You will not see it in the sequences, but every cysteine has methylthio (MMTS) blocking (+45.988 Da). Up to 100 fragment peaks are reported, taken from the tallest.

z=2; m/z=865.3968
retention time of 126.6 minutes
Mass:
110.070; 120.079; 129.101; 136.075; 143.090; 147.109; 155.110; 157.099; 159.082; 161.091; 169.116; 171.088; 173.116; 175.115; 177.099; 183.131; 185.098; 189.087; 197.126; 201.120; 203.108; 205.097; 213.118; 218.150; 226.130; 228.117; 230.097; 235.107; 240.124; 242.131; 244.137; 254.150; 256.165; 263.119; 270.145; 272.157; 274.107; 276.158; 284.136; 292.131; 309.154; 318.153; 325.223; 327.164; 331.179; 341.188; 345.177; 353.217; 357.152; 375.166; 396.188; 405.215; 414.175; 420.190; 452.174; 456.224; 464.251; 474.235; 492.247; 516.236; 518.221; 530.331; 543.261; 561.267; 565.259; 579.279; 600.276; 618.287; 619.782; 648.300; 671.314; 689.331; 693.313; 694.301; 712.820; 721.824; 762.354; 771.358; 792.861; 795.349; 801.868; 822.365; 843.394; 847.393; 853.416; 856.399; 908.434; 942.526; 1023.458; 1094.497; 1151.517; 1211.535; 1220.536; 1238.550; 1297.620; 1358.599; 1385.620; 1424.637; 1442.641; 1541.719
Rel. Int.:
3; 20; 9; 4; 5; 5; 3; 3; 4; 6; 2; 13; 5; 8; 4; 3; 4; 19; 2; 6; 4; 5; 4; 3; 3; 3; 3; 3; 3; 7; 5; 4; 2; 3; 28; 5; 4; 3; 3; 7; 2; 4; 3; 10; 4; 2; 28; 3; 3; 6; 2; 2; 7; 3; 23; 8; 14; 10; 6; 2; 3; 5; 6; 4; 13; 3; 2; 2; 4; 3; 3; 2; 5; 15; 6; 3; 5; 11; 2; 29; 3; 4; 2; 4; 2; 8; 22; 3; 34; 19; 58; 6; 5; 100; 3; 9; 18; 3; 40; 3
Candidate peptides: {"STVGFSGADLTEICQR": 0.99}
Chemical formula: C71H116N20O26S2 | Intensity explained: 72% | Backbone bonds with an ion: 12 of 15 | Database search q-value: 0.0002 | Source protein: vesicle-fusing ATPase (HPBE_LOCUS7408, A0A3P7Z3S7) | Residues: 687-702 | Taxon: Heligmosomoides polygyrus | Residues whose order the peaks leave open: S1-T2, C14-R16
Peaks accounted for:
120.079 imm. F
129.101 int VG-CO
157.099 int VG
161.091 a2
189.087 b2
205.097 int GF
235.107 int FS
270.145 b3-H2O
292.131 int GFS
327.164 b4-H2O
345.177 b4
405.215 int TVGF
452.174 y3
464.251 a5
474.235 b5-H2O
492.247 b5
561.267 b6-H2O
565.259 y4
579.279 b6
618.287 b7-H2O
619.782 y11²⁺
689.331 b8-H2O
693.313 y12²⁺
694.301 y5
712.820 y13-H2O²⁺
721.824 y13²⁺
762.354 y14-H2O²⁺
771.358 y14²⁺
795.349 y6
822.365 b9
856.399 precursor-H2O²⁺
908.434 y7
1023.458 y8
1094.497 y9
1151.517 y10
1220.536 y11-H2O
1238.550 y11
1385.620 y12
1424.637 y13-H2O
1442.641 y13
1541.719 y14

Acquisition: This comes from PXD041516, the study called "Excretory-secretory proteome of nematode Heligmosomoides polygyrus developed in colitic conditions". The sample was prepared from Heligmosomoides polygyrus bakeri. Experimental condition: material: excretory-secretory products; time: L4 stage (6 days post infection). The digest was prepared with trypsin. The experiment used LTQ Orbitrap Elite as its mass spectrometer.